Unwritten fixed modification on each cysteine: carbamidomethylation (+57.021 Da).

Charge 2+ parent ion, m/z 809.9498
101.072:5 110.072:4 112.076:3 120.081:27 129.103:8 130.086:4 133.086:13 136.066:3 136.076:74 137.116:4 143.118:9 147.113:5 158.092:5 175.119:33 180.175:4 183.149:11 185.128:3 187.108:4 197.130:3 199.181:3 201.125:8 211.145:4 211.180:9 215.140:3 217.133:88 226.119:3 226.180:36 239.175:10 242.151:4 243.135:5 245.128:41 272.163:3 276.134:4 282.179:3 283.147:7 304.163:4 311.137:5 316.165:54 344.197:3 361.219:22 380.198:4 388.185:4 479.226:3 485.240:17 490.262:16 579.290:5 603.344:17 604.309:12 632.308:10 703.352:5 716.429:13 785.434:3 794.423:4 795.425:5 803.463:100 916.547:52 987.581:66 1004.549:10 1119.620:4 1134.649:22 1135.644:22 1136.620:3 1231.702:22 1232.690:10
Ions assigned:
175.119  y1 +R
361.219  y3 +SV
490.262  y4 +E
603.344  y5 +I
716.429  y6 +L
803.463  y7 +S
916.547  y8 +I
987.581  y9 +A
1134.649  y10 +F
1231.702  y11 +P
388.185  b3 +(-17.03)-QLY
485.240  b4 +P
632.308  b5 +F
703.352  b6 +A
158.092  y1-NH3
344.197  y3-NH3
197.130  a2
604.309  a5
185.128  int(AI)
187.108  int(SV)
201.125  int(IS)
215.140  int(IE-CO)
217.133  int(PF-CO)
243.135  int(IE)
245.128  int(PF)
272.163  int(AIS)
316.165  int(PFA)
479.226  int(YPFA)
101.072  Q immonium
120.081  F immonium
136.076  Y immonium
1135.644  y10 isotope
First choice: (-17.03)-QLYPFAISLIESVR
Confidence: 0.99
Mods: cyclisation to pyroglutamate on the N-terminus; Chemical formula: C77H119N17O21; Error: +5.2 ppm; Explained intensity: 78%; Cleavages seen: 10 of 13; Source protein: Cytoplasmic dynein 1 heavy chain 1 (DYNC1H1, Q14204); Organism: Homo sapiens; Observed mass: 1617.885 Da; Order not fixed by the main ion series: Q1-Y3, S12-V13

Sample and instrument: Species of origin: Homo sapiens. Sample conditions: material: breast tumour tissue (FFPE) spiked with super-SILAC mix. The fragmentation method was HCD.